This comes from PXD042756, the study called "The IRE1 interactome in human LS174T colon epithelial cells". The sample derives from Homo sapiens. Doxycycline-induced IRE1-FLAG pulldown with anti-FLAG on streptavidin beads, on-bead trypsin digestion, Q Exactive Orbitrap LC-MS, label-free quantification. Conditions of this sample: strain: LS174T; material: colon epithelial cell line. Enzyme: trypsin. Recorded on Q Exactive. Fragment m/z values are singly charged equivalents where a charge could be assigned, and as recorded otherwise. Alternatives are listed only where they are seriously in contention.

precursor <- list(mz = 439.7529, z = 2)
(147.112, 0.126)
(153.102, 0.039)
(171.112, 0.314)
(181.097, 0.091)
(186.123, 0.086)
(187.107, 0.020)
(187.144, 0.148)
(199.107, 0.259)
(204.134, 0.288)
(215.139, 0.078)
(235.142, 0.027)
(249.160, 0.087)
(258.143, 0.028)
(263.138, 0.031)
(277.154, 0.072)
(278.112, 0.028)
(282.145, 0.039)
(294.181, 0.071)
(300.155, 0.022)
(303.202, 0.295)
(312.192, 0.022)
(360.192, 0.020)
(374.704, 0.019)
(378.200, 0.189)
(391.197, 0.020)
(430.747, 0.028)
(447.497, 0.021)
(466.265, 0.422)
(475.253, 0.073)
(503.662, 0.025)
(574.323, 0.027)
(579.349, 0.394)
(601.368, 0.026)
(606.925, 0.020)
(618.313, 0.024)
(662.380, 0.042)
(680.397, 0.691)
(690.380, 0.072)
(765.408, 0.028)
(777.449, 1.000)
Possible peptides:
* TPTLYVGK 99%
Modified residues: none
Theoretical neutral mass: 877.4909 Da
Matched intensity: 93%
Cleavages seen: 7 of 7
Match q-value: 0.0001
Protein: Serine/threonine-protein kinase/endoribonuclease IRE1 (ERN1, O75460)
Measured neutral mass: 877.491 Da
Specificity: one end was not made by the enzyme
Order not fixed by the main ion series: none
Annotation: 147.112 = y(1), 204.134 = y(2), 303.202 = y(3), 466.265 = y(4), 579.349 = y(5), 680.397 = y(6), 777.449 = y(7), 199.107 = b(2), 300.155 = b(3), 186.123 = y(2)-H2O, 187.107 = y(2)-NH3, 662.380 = y(6)-H2O, 181.097 = b(2)-H2O, 282.145 = b(3)-H2O, 171.112 = a(2), 430.747 = p-H2O++, 187.144 = int(TL-CO), 215.139 = int(TL), 235.142 = int(YV-CO), 249.160 = int(LY-CO), 263.138 = int(YV), 277.154 = int(LY), 294.181 = int(PTL-H2O), 312.192 = int(PTL), 360.192 = int(TLY-H2O), 378.200 = int(TLY), 475.253 = int(PTLY), 574.323 = int(PTLYV)